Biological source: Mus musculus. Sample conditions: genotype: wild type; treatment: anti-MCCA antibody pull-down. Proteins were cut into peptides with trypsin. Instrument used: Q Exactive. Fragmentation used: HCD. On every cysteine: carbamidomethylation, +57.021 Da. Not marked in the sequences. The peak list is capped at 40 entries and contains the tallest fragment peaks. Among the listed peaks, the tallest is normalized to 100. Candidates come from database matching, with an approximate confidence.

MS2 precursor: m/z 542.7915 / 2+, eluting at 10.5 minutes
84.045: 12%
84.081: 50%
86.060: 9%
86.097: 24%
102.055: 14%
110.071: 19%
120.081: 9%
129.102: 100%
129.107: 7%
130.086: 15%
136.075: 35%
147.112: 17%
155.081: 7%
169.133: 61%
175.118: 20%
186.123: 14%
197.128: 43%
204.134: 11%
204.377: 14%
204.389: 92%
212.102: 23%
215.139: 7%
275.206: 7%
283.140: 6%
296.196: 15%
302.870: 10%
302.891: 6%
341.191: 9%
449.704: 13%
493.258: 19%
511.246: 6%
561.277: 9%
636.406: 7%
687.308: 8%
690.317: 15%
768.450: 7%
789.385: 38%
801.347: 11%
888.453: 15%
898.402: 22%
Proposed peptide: VPVVEGYHGK
Confidence: confident, 99%
PTMs: none | Molecular formula: C50H77N13O14 | Error: -2.6 ppm | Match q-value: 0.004 | Protein: Methylcrotonoyl-CoA carboxylase subunit alpha, mitochondrial (Mccc1, Q99MR8) | Position in protein: 171-180 | Protein's organism: Mus musculus | Precursor neutral mass: 1083.568 Da | Order not shown by the fragments: G6-Y7
Identified fragments: 84.045 imm. E-18; 84.081 imm. K-17; 102.055 imm. E; 110.071 imm. H; 129.102 y1-18; 130.086 y1-17; 136.075 imm. Y; 147.112 y1; 169.133 a2; 186.123 y2-18; 197.128 b2; 204.134 y2; 296.196 b3; 341.191 y3; 493.258 y9^2+; 561.277 y5; 690.317 y6; 789.385 y7; 888.453 y8